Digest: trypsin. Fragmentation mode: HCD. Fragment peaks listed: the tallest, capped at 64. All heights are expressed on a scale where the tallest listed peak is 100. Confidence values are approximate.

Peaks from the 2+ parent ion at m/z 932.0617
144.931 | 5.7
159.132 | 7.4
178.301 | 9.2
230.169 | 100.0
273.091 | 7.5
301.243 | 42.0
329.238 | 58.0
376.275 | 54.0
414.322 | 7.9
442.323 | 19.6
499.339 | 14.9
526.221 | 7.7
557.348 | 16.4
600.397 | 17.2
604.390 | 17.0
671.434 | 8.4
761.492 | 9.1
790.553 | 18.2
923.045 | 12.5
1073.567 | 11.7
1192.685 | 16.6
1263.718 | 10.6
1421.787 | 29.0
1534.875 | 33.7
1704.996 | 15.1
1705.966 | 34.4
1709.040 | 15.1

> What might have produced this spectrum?
1. (tmt)-VLGTAGSEEGK(tmt)K(tmt) (firm)

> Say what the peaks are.
230.17 = tag ion, 301.24 = a1, 329.24 = b1, 376.28 = y1, 414.32 = a2, 442.32 = b2, 499.34 = b3, 600.40 = b4, 671.43 = b5, 790.55 = y3, 923.05 = prec-H2O 2+, 1073.57 = b9, 1192.69 = y7, 1263.72 = y8, 1421.79 = y10, 1534.88 = y11

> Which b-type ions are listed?
b1, b2, b3, b4, b5 and b9.

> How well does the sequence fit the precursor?
Computed m/z 932.0614, giving +0.4 ppm error.

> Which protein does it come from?
Quinone oxidoreductase (Cryz, P47199, Mus musculus), residues 176 to 187.